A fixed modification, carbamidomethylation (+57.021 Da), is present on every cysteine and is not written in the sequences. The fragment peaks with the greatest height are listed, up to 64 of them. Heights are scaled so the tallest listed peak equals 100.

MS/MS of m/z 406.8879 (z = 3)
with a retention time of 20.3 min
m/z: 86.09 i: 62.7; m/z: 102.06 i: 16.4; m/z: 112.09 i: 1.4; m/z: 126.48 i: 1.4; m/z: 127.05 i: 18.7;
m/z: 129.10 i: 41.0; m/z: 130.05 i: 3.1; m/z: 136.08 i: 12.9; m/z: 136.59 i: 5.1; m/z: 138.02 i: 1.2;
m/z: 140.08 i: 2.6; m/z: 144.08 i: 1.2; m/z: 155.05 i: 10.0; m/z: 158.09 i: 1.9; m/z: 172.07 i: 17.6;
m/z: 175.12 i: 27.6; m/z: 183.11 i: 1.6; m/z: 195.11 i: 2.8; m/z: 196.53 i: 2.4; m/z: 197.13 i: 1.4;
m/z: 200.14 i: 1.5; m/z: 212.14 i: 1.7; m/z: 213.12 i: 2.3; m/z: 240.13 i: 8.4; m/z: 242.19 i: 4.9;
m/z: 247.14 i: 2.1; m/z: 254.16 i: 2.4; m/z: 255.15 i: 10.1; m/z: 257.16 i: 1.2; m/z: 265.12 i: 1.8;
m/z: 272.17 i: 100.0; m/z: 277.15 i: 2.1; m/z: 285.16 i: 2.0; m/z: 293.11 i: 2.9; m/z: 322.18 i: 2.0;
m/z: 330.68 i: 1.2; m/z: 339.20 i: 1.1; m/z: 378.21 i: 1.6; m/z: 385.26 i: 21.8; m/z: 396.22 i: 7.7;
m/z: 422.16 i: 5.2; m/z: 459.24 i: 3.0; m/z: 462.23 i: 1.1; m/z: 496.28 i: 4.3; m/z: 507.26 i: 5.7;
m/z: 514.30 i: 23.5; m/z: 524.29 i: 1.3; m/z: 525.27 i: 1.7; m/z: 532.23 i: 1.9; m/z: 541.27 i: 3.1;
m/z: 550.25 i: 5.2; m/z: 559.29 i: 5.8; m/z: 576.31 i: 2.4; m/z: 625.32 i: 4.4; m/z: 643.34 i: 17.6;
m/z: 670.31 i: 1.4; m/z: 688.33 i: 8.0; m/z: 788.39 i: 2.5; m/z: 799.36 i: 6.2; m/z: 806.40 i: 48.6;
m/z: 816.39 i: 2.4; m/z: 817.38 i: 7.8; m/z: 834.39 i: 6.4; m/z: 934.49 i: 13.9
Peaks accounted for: 86.09: Imm-L/I, 102.06: Imm-E, 112.09: Imm-R-NH3, 136.08: Imm-Y, 136.59: y2++, 144.08: a2, 155.05: b2-NH3, 158.09: y1-NH3, 172.07: b2, 175.12: y1, 242.19: internal IK, 254.16: y2-H2O, 255.15: y2-NH3, 257.16: a3, 265.12: internal YE-CO, 272.17: y2, 285.16: b3, 293.11: internal YE, 322.18: y5++, 385.26: y3, 396.22: b4-NH3, 422.16: internal YEE, 459.24: y7-NH3++, 496.28: y4-H2O, 514.30: y4, 524.29: y8++, 550.25: internal KYEE, 559.29: b5-NH3, 576.31: b5, 643.34: y5, 688.33: b6-NH3, 788.39: y6-H2O, 806.40: y6, 816.39: b7-H2O, 817.38: b7-NH3, 834.39: b7
Leading candidate: GNIKYEEIPR 99%
Monoisotopic mass: 1217.6404 Da; Error: +1.2 ppm; Explained intensity: 77%; Bond coverage: 8 of 9; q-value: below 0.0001; Protein match: Fatty acid synthase subunit alpha (SMACR_00841, A0A8S8ZM27); Protein positions: 57-66; Residues the ladder does not order: G1-N2

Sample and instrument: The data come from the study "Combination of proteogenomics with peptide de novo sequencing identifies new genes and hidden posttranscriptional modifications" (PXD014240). This sample is of Sordaria macrospora origin. Proteins were proteolysed with trypsin.